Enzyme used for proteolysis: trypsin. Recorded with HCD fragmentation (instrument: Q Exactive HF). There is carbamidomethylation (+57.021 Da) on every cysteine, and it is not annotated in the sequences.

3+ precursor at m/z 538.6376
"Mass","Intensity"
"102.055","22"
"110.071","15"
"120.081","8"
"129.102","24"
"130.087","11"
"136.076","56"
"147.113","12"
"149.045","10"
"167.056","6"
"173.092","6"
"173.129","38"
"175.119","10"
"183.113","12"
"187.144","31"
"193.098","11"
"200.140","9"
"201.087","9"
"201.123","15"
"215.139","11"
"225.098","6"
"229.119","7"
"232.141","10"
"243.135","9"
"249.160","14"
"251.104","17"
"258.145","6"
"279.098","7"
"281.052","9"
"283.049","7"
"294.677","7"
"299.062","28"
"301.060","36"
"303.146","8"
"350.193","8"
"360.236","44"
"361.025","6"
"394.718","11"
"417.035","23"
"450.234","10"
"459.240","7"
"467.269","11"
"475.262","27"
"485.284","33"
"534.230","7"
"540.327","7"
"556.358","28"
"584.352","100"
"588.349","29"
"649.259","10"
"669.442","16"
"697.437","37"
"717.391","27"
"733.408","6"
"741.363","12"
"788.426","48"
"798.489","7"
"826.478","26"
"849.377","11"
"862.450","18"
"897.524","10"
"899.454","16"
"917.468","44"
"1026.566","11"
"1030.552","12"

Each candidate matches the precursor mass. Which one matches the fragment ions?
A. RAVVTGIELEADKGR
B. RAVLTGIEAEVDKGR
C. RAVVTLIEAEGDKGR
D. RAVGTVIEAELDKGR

Candidate D. Matches (b and y ions) = 12 for A, 4 for B, 4 for C and 18 for D.

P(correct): 0.99
Peak identities: 175.119: y1, 232.141: y2, 360.236: y3, 475.262: y4, 588.349: y5, 294.677: y5++, 717.391: y6, 788.426: y7, 394.718: y7++, 917.468: y8, 459.240: y8++, 1030.552: y9, 485.284: b5, 584.352: b6, 697.437: b7, 826.478: b8, 897.524: b9, 1026.566: b10, 350.193: y6-H2O++, 899.454: y8-H2O, 450.234: y8-H2O++, 467.269: b5-H2O, 556.358: a6, 669.442: a7, 798.489: a8, 173.092: int. EA-CO, 173.129: int. TV-CO, 183.113: int. TV-H2O, 201.087: int. EA, 201.123: int. TV, 215.139: int. IE-CO, 229.119: int. LD, 243.135: int. IE, 258.145: int. VGT, 102.055: Imm-E